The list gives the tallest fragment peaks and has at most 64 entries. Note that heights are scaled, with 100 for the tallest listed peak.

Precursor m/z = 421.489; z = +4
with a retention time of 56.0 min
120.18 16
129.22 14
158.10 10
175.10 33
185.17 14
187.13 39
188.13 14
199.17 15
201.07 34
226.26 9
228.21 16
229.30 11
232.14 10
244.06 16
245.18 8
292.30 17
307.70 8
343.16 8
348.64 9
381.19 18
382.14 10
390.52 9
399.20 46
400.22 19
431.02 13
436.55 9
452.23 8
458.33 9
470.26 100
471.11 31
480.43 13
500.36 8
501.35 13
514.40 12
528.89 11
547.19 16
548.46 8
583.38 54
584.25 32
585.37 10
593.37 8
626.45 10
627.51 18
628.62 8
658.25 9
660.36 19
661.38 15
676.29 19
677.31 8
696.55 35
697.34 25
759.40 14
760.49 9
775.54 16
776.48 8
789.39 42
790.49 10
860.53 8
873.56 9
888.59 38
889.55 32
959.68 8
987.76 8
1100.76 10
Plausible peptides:
1) VENRFELVLLASHR [99%]
Elemental formula: C75H123N23O21
Calculated monoisotopic mass: 1681.9264 Da
Matched intensity: 45%
Cleavages seen: 9 of 13
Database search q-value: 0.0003
From protein: DNA-directed RNA polymerase subunit omega (rpoZ, A9VYZ2)
Fragment annotation: y4 = 470.26; y5 = 583.38; y3 = 399.20; b7 = 888.59; y6 = 696.55; a2 = 201.07; y1 = 175.10; y4 13C = 471.11; y3-H2O = 381.19; y5^2+ = 292.30; F immonium = 120.18; b6 = 775.54; y13^3+ = 528.89; b9 = 1100.76; y1-NH3 = 158.10; b6 13C = 776.48; b3 = 343.16; b8 = 987.76; a7 = 860.53; y4-H2O = 452.23

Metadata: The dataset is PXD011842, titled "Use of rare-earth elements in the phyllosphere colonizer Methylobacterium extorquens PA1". Sample: Methylorubrum extorquens PA1. Sample details: strain: PA1; material: bacterial cells. Cleaved with trypsin. Fragmentation by HCD; spectra measured on Orbitrap Fusion. Fragment m/z values are accurate only to about 0.5.